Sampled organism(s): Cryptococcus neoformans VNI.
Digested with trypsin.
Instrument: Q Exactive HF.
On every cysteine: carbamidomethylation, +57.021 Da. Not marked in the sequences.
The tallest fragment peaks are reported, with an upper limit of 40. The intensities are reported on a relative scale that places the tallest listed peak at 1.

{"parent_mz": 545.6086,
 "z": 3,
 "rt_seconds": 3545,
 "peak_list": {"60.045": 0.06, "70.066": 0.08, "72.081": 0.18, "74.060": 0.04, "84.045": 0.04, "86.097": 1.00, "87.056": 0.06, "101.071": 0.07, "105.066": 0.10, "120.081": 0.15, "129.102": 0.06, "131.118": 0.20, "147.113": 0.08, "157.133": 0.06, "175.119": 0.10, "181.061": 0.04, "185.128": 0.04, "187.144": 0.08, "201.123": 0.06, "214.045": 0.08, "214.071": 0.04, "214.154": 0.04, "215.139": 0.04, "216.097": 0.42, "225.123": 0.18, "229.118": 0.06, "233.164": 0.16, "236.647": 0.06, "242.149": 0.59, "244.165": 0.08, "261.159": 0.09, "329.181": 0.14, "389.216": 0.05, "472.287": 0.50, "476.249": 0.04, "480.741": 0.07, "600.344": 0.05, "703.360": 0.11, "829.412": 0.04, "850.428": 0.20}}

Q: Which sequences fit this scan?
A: SQIFSTAADNQPTVR (almost certain, 99%)

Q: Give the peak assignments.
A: 60.045 a1, 70.066 immonium P, 72.081 immonium V, 74.060 immonium T, 84.045 immonium Q-NH3, 86.097 immonium L/I, 87.056 immonium N, 101.071 immonium Q, 120.081 immonium F, 175.119 y1, 201.123 int. TV, 214.154 int. QI-CO, 216.097 b2, 233.164 int. IF-CO, 236.647 y4++, 242.149 int. QI, 261.159 int. IF, 329.181 b3, 389.216 int. QIF, 472.287 y4, 476.249 b4, 600.344 y5, 829.412 y7

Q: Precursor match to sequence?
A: Computed m/z 545.6093, giving -1.2 ppm error.

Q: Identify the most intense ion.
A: Peak at m/z 86.097, assigned immonium L/I: the immonium ion of leucine or isoleucine.

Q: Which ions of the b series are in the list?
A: b2, b3 and b4.